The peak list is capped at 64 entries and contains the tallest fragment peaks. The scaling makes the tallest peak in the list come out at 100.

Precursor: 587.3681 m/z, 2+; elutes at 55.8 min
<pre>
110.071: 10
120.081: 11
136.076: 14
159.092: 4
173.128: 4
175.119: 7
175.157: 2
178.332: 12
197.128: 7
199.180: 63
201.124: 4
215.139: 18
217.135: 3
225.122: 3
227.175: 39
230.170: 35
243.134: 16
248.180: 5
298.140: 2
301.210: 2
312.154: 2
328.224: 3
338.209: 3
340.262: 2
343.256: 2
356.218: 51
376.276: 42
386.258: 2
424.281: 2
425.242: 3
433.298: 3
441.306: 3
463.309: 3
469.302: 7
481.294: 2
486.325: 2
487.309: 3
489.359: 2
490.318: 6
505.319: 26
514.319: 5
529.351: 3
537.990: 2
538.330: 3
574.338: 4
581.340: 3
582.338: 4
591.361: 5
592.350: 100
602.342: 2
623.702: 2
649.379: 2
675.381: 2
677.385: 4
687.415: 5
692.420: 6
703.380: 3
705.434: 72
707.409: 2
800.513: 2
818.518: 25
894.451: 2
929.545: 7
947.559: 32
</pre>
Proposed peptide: LIEILSEK[+229.1629] (confidence 99%)
Modifications: a TMT 6/10/11-plex tag on K8
Formula: C51[13C]4H97N10[15N]O16
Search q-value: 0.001
From protein: Ribosome-binding protein 1 (RRBP1, Q9P2E9)
Residues: 670-677
Order not fixed by the main ion series: none
Explained peaks: {"592.350": "y3", "705.434": "y4", "199.180": "a2", "356.218": "b3", "376.276": "y1", "227.175": "b2", "230.170": "intact tag", "947.559": "y6", "505.319": "y2", "818.518": "y5", "215.139": "IE-CO internal", "243.134": "IE internal", "469.302": "b4", "929.545": "y6-H2O", "201.124": "LS internal", "574.338": "y3-H2O", "173.128": "LS-CO internal", "487.309": "y2-H2O", "338.209": "b3-H2O", "441.306": "a4", "328.224": "a3", "225.122": "IE-H2O internal", "800.513": "y5-H2O"}

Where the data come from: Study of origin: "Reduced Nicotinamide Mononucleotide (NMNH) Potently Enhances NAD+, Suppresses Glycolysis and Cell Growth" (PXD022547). Sample origin: Homo sapiens. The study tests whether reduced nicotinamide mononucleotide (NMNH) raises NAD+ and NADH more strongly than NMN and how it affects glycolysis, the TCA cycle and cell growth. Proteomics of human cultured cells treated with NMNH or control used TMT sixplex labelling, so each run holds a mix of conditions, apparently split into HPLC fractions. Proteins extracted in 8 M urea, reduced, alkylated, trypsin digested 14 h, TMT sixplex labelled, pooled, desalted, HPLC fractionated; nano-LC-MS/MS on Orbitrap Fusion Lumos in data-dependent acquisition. Sample details: material: cultured cells. Proteins were subjected to digestion with trypsin. These are HCD spectra acquired on Orbitrap Fusion Lumos.